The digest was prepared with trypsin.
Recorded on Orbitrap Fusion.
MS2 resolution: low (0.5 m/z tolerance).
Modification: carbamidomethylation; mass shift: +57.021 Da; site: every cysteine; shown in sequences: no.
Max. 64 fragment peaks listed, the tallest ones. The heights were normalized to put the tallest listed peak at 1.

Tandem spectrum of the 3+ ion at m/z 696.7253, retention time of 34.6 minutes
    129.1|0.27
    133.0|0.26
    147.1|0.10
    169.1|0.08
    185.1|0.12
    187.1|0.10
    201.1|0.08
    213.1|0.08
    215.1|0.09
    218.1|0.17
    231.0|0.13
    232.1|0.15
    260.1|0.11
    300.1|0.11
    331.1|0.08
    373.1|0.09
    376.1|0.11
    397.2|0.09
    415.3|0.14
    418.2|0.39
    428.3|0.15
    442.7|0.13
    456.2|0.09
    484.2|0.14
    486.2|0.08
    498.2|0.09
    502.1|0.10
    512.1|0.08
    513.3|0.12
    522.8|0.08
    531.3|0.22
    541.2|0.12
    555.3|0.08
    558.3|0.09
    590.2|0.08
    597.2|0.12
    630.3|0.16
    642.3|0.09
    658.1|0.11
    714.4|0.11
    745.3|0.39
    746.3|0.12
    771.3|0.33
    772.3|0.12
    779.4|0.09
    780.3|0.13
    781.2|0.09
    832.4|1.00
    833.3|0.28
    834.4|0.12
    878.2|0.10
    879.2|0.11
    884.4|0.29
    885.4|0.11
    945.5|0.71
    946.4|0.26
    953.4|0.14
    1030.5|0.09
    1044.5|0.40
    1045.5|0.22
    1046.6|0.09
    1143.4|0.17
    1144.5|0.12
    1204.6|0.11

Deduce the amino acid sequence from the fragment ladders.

Given a precursor m/z of 696.7253 and a charge of 3+, the neutral mass equals 2087.154 Da.

y series | from C-terminus | start H2O + H+ (19.018):
y1 147.1: +128.1 = K/Q
y2 218.1: +71.0 = A
y3 331.1: +113.0 = L/I
y4 418.2: +87.1 = S
y5 531.3: +113.1 = L/I
y6 630.3: +99.0 = V
y7 745.3: +115.0 = D
y8 832.4: +87.1 = S
y9 945.5: +113.1 = L/I
y11 1204.6: +259.1 = tentatively C(+57.02) + V, or K/Q + M, order unknown
Subtracting the last y ion from MH+: 883.6 = a gap (residues unknown)

Reading from the N-terminal end, the b series starts at a proton (1.007):
b? 541.2: +540.2 = a gap (residues unknown)
b? 642.3: +101.1 = T
b? 771.3: +129.0 = E
b? 884.4: +113.1 = L/I
b? 1143.4: +259.0 = tentatively C(+57.02) + V, or K/Q + M, order unknown

Result: <540.2>TEL<259.0>LSDVLSLA(K/Q), incomplete where a mass is shown. Leu and Ile weigh the same, so both are written L.

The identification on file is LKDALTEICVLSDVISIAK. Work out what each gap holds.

The gap of 540.2 is LKDAL, calculated 540.327.
The gap of 259.0 is C[Carbamidomethyl]V, calculated 259.099.
Whole peptide: calculated 2087.155 Da, measured 2087.154.

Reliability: high
Peaks accounted for:
y8	832.4
y9	945.5
y10 or b9	1044.5
y7	745.3
y4	418.2
b7	771.3
b8	884.4
y8 isotope	833.3
y9 isotope	946.4
y5	531.3
y2	218.1
b10	1143.4
y6	630.3
b8 2+	442.7
y7 isotope	746.3
b5	541.2
b7 isotope	772.3
b10 isotope	1144.5
b8 isotope	885.4
y11	1204.6
y1	147.1
b14 2+	779.4
b6	642.3
y7 2+	373.1
b9 2+ or y10 2+	522.8
y2-NH3	201.1
y3	331.1